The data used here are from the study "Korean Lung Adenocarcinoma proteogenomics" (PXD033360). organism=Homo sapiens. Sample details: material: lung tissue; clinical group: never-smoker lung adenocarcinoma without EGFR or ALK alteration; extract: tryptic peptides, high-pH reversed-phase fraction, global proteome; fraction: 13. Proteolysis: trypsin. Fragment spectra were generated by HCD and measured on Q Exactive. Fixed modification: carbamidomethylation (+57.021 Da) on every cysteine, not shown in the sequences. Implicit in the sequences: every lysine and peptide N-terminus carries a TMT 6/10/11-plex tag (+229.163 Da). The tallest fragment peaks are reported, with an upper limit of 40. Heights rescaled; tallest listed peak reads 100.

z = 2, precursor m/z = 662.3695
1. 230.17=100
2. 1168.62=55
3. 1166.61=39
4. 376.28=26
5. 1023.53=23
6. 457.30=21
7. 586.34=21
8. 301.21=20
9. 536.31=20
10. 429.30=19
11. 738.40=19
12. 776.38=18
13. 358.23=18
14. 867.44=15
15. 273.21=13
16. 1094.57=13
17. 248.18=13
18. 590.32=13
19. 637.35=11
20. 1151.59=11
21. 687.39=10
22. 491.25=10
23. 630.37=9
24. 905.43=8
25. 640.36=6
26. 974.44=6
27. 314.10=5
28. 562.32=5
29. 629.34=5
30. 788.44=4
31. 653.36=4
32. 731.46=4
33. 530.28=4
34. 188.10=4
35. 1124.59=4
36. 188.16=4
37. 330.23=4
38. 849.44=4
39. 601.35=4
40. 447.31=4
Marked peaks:
376.28  y1
536.31  y2
637.35  y3
738.40  y4
867.44  y5
1023.53  y7
301.21  b1
358.23  b2
457.30  b3
586.34  b4
687.39  b5
788.44  b6
849.44  y5-H2O
273.21  a1
330.23  a2
429.30  a3
653.36  prec-H2O++
230.17  whole tag
Best match: AGVETTCK
ID confidence: 99%
Competing matches: none
Chemical formula: C50[13C]8H100N12[15N]2O18S
Intensity explained: 59%
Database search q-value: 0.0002
Species: Homo sapiens
Neutral mass: 1322.724 Da
Stretches of unproven order: none